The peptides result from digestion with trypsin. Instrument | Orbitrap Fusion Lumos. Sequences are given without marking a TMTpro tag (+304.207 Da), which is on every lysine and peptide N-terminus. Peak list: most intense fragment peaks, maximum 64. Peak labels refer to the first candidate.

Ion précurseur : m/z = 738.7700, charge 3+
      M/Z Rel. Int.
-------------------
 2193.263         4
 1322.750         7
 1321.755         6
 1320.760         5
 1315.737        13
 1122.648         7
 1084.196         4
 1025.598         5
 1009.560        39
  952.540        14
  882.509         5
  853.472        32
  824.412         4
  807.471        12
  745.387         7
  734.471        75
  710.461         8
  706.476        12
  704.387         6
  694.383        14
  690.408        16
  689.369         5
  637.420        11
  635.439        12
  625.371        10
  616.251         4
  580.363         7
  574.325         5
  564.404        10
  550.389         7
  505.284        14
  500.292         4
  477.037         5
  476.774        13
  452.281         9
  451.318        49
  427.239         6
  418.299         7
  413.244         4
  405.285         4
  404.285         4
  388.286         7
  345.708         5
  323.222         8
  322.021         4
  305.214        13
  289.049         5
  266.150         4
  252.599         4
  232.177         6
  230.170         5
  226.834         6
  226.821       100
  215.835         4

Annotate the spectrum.
305.21 [whole tag], 418.30 [b1], 451.32 [y1], 550.39 [y2], 637.42 [y3], 690.41 [b5], 734.47 [y4], 853.47 [b6], 952.54 [b7], 1009.56 [b8], 1122.65 [b9]

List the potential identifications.
ITGGGYVGIGTSLPSVK (0.99)

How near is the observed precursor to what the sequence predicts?
Expected m/z 738.7712; deviation -1.6 ppm.

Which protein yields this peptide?
Cell wall surface anchor family protein (Bd3266, Q6MIA1), residues 1216 to 1232.